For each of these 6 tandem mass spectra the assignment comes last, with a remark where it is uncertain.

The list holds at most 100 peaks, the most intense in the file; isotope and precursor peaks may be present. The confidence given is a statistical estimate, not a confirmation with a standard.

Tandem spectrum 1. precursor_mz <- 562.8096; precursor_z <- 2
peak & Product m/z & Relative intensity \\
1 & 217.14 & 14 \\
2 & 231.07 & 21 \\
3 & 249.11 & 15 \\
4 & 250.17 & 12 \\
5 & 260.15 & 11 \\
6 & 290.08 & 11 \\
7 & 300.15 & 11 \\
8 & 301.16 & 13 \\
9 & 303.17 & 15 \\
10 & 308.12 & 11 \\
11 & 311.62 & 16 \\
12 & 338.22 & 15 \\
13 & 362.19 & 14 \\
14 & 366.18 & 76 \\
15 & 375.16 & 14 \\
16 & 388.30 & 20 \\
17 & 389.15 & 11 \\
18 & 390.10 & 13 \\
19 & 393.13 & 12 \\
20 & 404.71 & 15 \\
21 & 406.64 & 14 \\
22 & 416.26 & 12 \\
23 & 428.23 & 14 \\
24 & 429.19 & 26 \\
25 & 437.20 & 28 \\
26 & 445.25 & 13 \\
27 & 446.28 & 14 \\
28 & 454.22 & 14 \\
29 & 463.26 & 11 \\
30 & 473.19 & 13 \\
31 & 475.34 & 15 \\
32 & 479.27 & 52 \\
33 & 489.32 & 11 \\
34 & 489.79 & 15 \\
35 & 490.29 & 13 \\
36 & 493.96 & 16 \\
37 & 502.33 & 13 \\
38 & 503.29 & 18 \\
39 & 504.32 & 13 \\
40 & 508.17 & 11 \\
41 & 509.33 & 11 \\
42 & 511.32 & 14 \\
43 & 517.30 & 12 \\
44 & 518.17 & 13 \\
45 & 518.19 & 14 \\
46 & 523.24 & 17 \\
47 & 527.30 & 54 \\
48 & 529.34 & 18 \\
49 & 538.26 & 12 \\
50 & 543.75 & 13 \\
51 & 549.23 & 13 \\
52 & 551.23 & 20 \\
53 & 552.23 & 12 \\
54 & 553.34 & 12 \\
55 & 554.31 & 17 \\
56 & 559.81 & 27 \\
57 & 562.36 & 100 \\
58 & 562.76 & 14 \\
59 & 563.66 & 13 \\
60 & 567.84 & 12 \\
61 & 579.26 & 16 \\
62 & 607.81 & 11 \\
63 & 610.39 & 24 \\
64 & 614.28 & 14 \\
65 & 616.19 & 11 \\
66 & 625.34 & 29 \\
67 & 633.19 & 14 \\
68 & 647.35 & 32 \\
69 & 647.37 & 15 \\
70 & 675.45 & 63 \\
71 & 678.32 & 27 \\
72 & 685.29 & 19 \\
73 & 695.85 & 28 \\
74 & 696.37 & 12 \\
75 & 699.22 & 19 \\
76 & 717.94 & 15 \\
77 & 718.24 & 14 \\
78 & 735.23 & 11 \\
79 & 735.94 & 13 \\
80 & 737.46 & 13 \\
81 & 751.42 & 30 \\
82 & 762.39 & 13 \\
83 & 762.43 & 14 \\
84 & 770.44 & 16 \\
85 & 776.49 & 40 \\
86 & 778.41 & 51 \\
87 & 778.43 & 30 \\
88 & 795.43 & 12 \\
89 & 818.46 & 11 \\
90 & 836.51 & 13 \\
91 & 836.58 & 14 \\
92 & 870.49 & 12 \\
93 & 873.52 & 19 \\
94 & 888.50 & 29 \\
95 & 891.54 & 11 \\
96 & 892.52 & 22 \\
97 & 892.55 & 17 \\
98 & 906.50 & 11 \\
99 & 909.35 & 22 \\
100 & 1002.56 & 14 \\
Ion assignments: 888.50 y8, 366.18 b3, 479.27 b4, 647.35 b6, 778.41 b7, 906.50 b8, 503.29 b9²⁺, 870.49 y8-H2O, 554.31 precursor-NH3²⁺
Call: VHEIPAMKVT - leaning

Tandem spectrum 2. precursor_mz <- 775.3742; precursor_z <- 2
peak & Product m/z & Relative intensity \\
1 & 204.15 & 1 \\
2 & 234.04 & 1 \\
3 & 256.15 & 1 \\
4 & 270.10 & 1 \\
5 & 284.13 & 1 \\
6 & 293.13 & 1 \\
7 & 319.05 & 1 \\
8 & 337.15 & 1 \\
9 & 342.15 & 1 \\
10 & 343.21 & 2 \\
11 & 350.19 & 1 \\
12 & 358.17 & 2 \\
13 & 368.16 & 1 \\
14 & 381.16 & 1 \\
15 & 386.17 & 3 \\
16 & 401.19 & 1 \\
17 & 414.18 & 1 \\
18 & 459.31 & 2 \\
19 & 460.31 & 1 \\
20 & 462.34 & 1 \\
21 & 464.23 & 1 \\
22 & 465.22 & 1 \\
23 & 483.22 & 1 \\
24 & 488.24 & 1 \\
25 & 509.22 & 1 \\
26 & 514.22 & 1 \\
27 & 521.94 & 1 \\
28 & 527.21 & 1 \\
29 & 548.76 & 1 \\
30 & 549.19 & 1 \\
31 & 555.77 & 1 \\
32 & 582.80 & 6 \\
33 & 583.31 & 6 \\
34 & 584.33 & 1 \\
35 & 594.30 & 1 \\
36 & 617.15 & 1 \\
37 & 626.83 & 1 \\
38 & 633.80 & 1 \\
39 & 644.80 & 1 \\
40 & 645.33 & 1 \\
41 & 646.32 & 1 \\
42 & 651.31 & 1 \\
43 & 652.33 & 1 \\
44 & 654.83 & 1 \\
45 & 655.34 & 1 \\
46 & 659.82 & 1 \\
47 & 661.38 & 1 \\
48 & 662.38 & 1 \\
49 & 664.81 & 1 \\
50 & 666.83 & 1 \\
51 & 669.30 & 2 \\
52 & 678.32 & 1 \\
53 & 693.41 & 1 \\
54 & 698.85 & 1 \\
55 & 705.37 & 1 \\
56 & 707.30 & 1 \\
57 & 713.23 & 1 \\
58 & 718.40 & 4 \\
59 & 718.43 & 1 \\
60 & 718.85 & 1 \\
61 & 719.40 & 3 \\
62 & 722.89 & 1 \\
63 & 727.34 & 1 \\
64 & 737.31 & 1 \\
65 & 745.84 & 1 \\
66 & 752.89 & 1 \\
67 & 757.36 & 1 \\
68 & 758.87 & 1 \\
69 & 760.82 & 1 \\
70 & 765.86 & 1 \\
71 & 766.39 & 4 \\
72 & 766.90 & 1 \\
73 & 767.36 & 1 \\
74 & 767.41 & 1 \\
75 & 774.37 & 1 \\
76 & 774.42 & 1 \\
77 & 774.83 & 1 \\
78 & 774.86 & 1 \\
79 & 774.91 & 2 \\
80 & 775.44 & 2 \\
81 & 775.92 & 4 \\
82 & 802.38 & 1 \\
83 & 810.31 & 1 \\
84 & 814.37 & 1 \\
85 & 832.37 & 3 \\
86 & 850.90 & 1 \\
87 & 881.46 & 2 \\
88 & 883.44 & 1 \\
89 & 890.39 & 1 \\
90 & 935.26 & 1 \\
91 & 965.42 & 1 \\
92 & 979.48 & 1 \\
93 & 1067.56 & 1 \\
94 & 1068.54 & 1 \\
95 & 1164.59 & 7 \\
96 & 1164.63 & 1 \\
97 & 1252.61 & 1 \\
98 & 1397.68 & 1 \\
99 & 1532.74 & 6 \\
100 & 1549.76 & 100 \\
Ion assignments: 459.31 y3, 718.40 y6, 881.46 y7, 1164.59 y9, 582.80 y9²⁺, 654.83 y11²⁺, 386.17 b5, 483.22 b6, 669.30 b7, 832.37 b8, 646.32 y11-NH3²⁺, 368.16 b5-H2O, 465.22 b6-H2O, 814.37 b8-H2O, 664.81 b13-H2O²⁺, 358.17 a5, 766.39 precursor-H2O²⁺, 1549.76 precursor, 583.31 y9²⁺+i, 719.40 y6+i, 766.90 precursor-H2O²⁺+i
Call: GPSGSPWYGSDRVK[Carbamidomethyl] - doubtful or GPSGSPWYGSD[Carbamidomethyl]RVK - doubtful
The site of the modification is ambiguous.

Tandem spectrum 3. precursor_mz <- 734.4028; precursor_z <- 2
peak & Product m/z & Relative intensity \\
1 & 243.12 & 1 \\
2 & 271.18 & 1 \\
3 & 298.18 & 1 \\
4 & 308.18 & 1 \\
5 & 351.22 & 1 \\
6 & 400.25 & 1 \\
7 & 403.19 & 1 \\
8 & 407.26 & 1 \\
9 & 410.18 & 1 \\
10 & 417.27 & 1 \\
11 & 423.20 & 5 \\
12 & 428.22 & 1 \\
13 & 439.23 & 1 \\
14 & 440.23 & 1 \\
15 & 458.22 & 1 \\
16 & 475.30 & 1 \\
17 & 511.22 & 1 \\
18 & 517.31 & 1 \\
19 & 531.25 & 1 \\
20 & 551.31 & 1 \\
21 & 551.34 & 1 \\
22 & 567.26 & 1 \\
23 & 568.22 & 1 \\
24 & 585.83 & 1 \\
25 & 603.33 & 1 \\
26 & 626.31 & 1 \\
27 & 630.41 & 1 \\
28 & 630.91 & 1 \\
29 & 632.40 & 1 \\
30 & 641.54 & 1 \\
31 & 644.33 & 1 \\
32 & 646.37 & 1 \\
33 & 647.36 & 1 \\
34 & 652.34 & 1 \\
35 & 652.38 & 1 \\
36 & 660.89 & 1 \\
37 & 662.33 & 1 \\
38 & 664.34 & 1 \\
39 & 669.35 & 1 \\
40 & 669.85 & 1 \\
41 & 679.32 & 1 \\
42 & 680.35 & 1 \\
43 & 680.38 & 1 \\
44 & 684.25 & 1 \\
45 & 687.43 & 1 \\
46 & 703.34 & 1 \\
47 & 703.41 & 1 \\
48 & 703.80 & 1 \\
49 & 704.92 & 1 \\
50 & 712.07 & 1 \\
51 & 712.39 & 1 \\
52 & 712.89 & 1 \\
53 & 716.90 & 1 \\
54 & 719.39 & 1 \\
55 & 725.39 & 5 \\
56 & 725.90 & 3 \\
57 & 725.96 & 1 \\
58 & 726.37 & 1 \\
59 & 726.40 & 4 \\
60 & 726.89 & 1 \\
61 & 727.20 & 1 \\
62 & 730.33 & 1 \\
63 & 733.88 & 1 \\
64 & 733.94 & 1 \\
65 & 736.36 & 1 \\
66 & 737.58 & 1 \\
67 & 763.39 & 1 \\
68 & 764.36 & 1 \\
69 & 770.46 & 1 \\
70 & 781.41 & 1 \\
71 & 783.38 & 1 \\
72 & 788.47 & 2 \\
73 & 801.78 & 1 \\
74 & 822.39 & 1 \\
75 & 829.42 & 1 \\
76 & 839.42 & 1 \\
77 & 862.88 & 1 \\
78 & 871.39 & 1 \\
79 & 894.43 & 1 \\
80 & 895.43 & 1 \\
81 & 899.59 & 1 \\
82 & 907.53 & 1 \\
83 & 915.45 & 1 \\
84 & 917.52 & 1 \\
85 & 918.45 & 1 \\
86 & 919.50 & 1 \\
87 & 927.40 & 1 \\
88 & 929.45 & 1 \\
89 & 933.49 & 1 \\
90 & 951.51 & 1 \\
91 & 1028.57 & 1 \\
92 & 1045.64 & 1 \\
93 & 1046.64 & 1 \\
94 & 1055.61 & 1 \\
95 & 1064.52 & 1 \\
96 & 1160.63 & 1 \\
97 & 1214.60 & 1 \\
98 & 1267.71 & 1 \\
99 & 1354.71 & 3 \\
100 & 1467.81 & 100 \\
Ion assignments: 517.31 y4, 687.43 y6, 788.47 y7, 917.52 y8, 1160.63 y10, 1354.71 y11, 423.20 b3, 680.35 b5, 951.51 b8, 271.18 y2-NH3, 770.46 y7-H2O, 1028.57 y9-NH3, 669.35 y11-NH3²⁺, 662.33 b5-H2O, 764.36 b6-NH3, 933.49 b8-H2O, 725.39 precursor-H2O²⁺, 1467.81 precursor, 725.90 precursor-H2O²⁺+i, 726.40 precursor-H2O²⁺+2i
Call: LH[Carbamidomethyl]DKETGITQLR - doubtful or [Carbamidomethyl]-LHDKETGITQLR - doubtful or LHD[Carbamidomethyl]KETGITQLR - doubtful
The site of the modification is ambiguous.

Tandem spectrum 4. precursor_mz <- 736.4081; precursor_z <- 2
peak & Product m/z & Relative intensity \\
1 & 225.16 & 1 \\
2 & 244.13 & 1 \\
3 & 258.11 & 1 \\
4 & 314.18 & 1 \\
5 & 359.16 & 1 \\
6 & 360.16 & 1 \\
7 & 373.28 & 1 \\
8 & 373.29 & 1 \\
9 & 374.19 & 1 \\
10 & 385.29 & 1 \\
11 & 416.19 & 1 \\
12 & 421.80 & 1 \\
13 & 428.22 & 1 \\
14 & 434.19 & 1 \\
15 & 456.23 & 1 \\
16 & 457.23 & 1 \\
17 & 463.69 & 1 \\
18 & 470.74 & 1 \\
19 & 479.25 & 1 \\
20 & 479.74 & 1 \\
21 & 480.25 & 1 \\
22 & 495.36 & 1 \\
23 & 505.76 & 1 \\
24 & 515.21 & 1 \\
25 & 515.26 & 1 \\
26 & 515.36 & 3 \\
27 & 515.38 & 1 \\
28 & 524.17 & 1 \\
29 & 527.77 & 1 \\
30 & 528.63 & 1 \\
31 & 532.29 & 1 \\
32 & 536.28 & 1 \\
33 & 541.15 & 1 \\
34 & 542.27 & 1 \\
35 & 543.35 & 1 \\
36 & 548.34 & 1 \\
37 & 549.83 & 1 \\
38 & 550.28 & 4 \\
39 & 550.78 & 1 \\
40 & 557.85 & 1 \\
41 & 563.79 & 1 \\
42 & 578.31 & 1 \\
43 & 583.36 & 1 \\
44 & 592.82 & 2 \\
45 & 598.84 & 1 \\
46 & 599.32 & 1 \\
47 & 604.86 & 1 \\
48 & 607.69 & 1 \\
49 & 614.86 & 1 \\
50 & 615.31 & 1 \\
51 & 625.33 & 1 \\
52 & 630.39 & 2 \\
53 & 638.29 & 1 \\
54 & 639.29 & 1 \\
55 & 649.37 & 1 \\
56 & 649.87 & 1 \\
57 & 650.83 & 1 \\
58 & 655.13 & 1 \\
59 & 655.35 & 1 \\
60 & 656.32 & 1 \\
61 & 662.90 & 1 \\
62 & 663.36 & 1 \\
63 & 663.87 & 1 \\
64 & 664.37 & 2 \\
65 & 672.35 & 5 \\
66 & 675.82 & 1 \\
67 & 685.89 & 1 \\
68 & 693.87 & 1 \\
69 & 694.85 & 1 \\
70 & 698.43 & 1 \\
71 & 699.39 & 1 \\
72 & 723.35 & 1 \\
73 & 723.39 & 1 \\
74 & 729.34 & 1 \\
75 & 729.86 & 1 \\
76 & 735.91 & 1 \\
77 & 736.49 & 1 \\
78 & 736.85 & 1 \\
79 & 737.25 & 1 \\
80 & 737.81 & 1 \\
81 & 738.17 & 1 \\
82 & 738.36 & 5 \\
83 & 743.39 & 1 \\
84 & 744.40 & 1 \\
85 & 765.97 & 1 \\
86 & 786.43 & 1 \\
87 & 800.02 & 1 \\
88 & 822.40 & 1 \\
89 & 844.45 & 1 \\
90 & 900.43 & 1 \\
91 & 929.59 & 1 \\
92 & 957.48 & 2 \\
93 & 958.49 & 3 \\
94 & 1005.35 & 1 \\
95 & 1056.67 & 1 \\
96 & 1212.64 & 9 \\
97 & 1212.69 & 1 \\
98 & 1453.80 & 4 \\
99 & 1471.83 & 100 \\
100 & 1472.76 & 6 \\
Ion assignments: 373.28 y3, 515.36 y5, 630.39 y6, 614.86 y11²⁺, 244.13 b2, 359.16 b3, 743.39 b6, 957.48 b8, 550.28 b10²⁺, 1212.64 b11, 663.36 b12²⁺, 505.76 b9-H2O²⁺, 1471.83 precursor, 550.78 b10²⁺+i, 663.87 b12²⁺+i
Call: KDDQK[Carbamidomethyl]AVDAALIK - doubtful or K[Carbamidomethyl]DDQKAVDAALIK - doubtful
The site of the modification is ambiguous.

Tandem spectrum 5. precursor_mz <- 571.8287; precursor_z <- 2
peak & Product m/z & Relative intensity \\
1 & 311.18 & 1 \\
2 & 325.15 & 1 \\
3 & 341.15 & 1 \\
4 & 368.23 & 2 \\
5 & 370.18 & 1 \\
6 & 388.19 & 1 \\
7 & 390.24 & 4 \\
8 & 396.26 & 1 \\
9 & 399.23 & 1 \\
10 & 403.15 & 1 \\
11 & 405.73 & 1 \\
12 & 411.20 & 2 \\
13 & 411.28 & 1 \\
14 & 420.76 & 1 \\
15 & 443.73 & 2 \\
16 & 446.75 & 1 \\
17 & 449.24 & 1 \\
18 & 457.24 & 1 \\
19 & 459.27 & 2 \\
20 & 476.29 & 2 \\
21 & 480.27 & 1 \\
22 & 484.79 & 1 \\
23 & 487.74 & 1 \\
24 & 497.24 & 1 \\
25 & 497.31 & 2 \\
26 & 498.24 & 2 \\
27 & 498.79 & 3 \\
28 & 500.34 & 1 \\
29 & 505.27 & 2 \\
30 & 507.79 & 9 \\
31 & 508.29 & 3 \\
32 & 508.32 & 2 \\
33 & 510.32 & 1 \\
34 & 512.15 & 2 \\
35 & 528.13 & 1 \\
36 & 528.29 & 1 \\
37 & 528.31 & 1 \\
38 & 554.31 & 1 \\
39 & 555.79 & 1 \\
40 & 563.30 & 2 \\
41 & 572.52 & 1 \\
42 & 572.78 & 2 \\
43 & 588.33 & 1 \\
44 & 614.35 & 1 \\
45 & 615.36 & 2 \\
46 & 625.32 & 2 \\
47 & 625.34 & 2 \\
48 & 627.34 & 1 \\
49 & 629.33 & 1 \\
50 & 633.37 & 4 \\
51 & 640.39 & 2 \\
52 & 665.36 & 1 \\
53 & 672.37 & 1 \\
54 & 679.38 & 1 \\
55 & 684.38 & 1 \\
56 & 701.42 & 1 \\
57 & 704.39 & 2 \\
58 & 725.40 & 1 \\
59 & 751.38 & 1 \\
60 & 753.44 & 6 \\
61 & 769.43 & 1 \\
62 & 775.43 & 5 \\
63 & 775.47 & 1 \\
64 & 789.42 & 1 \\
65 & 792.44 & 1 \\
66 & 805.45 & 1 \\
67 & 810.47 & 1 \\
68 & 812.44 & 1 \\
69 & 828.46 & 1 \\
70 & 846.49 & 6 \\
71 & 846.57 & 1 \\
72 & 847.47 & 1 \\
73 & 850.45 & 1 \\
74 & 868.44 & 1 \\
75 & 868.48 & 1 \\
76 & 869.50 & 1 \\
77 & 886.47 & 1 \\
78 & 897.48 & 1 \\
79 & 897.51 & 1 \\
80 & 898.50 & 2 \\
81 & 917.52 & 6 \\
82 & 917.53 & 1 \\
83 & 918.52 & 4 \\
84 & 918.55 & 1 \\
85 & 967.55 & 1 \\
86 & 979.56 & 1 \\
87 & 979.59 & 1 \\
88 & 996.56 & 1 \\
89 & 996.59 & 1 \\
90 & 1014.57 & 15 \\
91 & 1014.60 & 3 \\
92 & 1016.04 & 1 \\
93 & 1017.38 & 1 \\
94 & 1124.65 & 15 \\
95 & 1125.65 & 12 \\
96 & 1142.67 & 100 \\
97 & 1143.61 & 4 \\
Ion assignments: 390.24 y4, 505.27 y5, 633.37 y6, 775.43 y8, 917.52 y10, 459.27 y10²⁺, 1014.57 y11, 507.79 y11²⁺, 368.23 b4, 510.32 b6, 753.44 b8, 405.73 b9²⁺, 897.48 b10, 449.24 b10²⁺, 996.56 b11, 498.79 b11²⁺, 615.36 y6-H2O, 828.46 y9-H2O, 792.44 b9-H2O, 1142.67 precursor, 311.18 internal PAAA, 388.19 internal KN[Deamidated]GS, 918.52 y10+i
Call: KPAAAAKN[Deamidated]GSVK - confident
Backbone bonds with an ion: 9 of 11 | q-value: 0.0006

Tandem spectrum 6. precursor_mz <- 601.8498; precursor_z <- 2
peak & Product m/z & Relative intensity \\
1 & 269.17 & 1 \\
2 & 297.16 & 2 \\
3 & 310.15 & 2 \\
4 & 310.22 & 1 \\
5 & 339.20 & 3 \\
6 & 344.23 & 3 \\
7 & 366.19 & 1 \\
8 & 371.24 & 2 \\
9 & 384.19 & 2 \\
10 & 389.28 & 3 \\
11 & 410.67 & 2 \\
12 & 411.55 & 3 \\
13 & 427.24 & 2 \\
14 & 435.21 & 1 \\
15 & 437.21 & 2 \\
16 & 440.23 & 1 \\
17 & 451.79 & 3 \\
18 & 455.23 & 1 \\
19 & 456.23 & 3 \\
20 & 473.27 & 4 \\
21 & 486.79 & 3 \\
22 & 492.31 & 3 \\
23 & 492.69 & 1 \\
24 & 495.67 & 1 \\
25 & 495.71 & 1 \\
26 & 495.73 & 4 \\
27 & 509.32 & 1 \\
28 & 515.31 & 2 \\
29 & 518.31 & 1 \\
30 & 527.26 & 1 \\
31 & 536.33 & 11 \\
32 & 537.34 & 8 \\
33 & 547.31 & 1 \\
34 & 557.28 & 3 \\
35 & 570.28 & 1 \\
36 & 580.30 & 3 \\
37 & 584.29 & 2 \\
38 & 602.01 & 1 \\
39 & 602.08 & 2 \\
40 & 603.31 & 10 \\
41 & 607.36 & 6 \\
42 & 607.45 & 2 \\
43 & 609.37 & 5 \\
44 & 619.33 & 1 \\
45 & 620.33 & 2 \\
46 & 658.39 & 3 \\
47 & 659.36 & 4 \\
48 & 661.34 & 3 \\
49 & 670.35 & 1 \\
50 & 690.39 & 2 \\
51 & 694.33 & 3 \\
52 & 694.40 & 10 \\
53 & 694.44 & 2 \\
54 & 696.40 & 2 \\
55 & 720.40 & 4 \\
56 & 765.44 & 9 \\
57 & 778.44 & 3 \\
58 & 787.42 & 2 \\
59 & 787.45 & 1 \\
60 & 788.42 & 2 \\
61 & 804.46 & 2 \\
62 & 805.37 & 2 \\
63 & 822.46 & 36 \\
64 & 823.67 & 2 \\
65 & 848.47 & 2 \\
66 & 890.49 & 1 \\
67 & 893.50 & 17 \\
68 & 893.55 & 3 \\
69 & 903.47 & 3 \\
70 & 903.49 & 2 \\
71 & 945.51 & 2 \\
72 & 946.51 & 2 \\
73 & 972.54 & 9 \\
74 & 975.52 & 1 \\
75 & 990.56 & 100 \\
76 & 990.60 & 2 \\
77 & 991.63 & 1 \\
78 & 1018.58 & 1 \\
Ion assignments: 536.33 y4, 607.36 y5, 694.40 y6, 765.44 y7, 822.46 y8, 893.50 y9, 990.56 y10, 310.22 b3, 509.32 b6, 371.24 y3-H2O, 518.31 y4-H2O, 804.46 y8-H2O, 972.54 y10-H2O, 297.16 internal PAGA, 455.23 internal PAGASA, 537.34 y4+i
Call: VIPAGASAFGK[Carbamidomethyl]K - leaning or VIPAGASAFGKK[Carbamidomethyl] - doubtful
The site of the modification is ambiguous.

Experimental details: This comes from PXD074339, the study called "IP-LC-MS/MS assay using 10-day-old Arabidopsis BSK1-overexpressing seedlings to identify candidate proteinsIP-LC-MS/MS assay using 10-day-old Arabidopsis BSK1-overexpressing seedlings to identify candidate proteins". Sample organism: Arabidopsis thaliana. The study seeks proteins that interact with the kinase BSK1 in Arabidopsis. The sample: material: seedlings; time: 10 days; extract: anti-GFP immunoprecipitation. Proteins were proteolysed with trypsin. Acquisition: CID on timsTOF Pro.